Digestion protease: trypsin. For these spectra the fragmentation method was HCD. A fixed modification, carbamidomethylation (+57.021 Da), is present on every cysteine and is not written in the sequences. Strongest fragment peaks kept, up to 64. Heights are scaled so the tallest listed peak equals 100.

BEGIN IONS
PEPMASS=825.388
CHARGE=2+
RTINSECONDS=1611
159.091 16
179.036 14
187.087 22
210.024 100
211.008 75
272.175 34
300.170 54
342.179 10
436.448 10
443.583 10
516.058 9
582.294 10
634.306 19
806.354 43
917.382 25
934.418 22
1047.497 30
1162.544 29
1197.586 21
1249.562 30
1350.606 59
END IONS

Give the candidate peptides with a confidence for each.
#1 LWTSDLQGDQTEEK (confidence 99%)

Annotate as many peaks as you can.
y5 634.306; y7 806.354; y8 934.418; y9 1047.497; y11 1249.562; y12 1350.606; b2 300.170; y8-NH3 917.382; a2 272.175; Imm-W 159.091

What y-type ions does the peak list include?
y5, y7, y8, y9, y11 and y12.